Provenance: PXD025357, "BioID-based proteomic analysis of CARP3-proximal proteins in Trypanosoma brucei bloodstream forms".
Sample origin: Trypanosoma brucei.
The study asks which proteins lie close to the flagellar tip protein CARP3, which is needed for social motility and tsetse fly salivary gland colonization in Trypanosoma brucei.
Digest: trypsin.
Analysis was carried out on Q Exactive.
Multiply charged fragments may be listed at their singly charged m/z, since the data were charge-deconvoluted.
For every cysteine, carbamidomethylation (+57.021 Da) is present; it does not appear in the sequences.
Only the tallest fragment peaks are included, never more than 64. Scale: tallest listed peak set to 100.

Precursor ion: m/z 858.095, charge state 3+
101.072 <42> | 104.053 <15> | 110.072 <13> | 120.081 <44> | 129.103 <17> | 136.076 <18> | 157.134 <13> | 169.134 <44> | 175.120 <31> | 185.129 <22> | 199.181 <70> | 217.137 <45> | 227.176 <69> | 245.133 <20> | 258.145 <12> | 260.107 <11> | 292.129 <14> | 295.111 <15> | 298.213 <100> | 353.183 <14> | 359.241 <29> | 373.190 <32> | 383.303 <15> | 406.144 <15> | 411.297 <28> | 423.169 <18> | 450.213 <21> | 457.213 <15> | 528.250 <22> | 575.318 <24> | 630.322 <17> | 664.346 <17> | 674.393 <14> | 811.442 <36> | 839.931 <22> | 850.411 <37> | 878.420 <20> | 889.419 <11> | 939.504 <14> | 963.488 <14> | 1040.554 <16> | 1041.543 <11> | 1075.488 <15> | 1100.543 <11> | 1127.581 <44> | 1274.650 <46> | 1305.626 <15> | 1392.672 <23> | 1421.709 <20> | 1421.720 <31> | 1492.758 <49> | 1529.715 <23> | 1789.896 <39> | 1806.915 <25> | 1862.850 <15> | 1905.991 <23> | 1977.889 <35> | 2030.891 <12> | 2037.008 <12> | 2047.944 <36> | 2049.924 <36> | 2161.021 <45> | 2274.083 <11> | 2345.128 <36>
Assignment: LMQYMVQSVAFFSTQHVTDALR
Estimated probability: 99%
Share of listed intensity explained: 43%; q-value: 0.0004; Protein's organism: Trypanosoma brucei; Neutral mass: 2571.263 Da
Fragment assignments: 101.072 is immonium Q, 104.053 is immonium M, 110.072 is immonium H, 120.081 is immonium F, 136.076 is immonium Y, 175.120 is y1, 217.137 is a2, 245.133 is b2, 258.145 is int(SVA), 359.241 is y3, 373.190 is b3, 423.169 is int(MQY), 575.318 is y5, 674.393 is y6, 811.442 is y7, 839.931 is y15^2, 939.504 is y8, 1040.554 is y9, 1100.543 is y19^2, 1127.581 is y10, 1274.650 is y11, 1421.720 is y12, 1492.758 is y13, 1789.896 is y16-NH3, 1806.915 is y16, 1905.991 is y17, 2037.008 is y18